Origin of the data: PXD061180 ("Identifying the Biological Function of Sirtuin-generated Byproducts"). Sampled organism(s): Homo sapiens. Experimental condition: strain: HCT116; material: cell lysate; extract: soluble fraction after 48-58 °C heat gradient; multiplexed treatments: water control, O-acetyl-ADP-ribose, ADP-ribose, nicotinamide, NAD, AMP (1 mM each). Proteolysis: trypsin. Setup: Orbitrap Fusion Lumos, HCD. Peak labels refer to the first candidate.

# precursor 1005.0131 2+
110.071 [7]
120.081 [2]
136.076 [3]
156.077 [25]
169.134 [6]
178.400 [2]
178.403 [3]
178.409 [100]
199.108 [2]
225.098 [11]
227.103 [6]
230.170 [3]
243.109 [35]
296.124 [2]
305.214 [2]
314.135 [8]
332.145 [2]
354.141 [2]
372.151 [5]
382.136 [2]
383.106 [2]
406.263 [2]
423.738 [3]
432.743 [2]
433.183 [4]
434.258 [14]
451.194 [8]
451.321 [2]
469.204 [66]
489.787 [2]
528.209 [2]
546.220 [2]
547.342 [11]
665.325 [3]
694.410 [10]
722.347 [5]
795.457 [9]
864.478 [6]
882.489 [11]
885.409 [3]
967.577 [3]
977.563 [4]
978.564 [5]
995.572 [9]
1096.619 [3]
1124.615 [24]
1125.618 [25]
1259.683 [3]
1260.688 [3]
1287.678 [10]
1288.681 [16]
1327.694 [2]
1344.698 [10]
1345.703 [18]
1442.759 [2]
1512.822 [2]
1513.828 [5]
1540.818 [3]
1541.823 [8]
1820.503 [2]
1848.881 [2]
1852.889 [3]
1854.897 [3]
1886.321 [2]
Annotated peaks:
ion	m/z
y1 +H	156.077
y2 +S	243.109
y3 +E	372.151
y4 +P	469.204
y6 +PV	665.325
y7 +G	722.347
y8 +Y	885.409
b1 +[TMTpro]-E	434.258
b2 +I	547.342
b3 +F	694.410
b4 +T	795.457
b5 +S	882.489
b6 +L	995.572
b7 +E	1124.615
b8 +Y	1287.678
b9 +G	1344.698
b11 +PV	1540.818
y2-H2O	225.098
y3-H2O	354.141
y4-H2O	451.194
b5-H2O	864.478
b6-H2O	977.563
a1	406.263
a6	967.577
a7	1096.619
a8	1259.683
a11	1512.822
internal PE-CO	199.108
internal PE	227.103
internal PES-H2O	296.124
internal PES	314.135
Imm-H	110.071
Imm-F	120.081
Imm-Y	136.076
intact tag	305.214
b7 isotope	1125.618
a8 isotope	1260.688
b8 isotope	1288.681
Peptide call: [TMTpro]-EIFTSLEYGPVPESH
Probability correct: 0.99
Precursor error: +0.1 ppm; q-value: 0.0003; Protein match: Aldehyde dehydrogenase family 16 member A1 (ALDH16A1, Q8IZ83); Residues the ladder does not order: P10-V11